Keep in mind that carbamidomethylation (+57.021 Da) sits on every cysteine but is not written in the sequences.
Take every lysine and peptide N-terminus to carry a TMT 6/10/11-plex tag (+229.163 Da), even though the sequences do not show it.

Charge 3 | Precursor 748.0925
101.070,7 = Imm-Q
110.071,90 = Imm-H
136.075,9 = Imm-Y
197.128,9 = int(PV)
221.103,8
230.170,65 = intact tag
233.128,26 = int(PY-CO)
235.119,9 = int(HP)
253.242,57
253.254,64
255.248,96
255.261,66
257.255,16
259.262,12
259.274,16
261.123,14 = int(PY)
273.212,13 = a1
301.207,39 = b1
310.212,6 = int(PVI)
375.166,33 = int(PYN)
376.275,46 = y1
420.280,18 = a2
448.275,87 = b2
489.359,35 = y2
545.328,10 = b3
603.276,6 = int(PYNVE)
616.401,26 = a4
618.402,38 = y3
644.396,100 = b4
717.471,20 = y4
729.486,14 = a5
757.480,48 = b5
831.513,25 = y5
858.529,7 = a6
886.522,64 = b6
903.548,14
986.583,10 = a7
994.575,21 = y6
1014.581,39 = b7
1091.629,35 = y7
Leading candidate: AFPVIEQHPYNVEIK
Match confidence: confident, 99%
PTMs: only the fixed ones | Error: -0.3 ppm | Matched intensity: 74% | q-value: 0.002 | From protein: Vitellogenin (MGAL_10B083961, A0A8B6F3S5) | Organism: Mytilus galloprovincialis | Observed mass: 2241.256 Da | Order not fixed by the main ion series: none

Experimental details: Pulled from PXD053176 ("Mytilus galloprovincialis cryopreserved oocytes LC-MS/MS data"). The sample under study is from Mytilus galloprovincialis. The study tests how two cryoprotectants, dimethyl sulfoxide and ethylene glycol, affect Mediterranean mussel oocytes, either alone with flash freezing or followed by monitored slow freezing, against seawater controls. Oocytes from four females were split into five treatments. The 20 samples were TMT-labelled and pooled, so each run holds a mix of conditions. Sample details: material: oocytes; multiplexed conditions: seawater control, DMSO 1.5 M, ethylene glycol 1.5 M, each cryoprotectant with flash freezing or monitored slow freezing; fraction: 5. Peptides were produced with trypsin as the protease. Spectra were acquired on LTQ Orbitrap Elite.